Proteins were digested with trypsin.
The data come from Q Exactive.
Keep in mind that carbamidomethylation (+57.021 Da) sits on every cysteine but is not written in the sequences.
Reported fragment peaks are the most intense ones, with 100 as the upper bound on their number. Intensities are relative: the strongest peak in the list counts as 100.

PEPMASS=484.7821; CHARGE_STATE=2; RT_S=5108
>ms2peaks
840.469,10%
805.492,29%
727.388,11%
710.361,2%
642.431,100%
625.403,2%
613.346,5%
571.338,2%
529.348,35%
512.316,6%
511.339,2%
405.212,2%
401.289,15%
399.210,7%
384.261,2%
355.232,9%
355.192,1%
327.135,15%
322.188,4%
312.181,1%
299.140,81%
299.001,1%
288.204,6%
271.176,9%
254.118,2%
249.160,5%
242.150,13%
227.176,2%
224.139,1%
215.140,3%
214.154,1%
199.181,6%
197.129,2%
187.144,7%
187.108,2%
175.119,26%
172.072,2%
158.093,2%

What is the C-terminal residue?
R, that is, arginine.

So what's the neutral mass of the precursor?
967.550 Da, i.e. (m/z − 1.00728) × 2.

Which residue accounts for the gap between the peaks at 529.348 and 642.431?
The spacing of 113.083 matches leucine or isoleucine (L/I), whose residue mass is 113.084.

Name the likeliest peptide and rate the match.
  YYLQLIR (prob. 0.90)
  YYLQLLR (prob. 0.05)

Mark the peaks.
175.119 = y1 +R, 288.204 = y2 +I, 401.289 = y3 +L, 529.348 = y4 +Q, 642.431 = y5 +L, 805.492 = y6 +Y, 327.135 = b2 +YY, 158.093 = y1-NH3, 271.176 = y2-NH3, 384.261 = y3-NH3, 511.339 = y4-H2O, 512.316 = y4-NH3, 625.403 = y5-NH3, 299.140 = a2, 199.181 = internal LI-CO, 214.154 = internal LQ-CO, 227.176 = internal LI, 242.150 = internal LQ, 355.232 = internal LQL, 405.212 = internal YLQ

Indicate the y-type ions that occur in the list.
y1, y2, y3, y4, y5 and y6.

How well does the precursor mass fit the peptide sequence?
By calculation the m/z is 484.7818, which means an error of +0.6 ppm.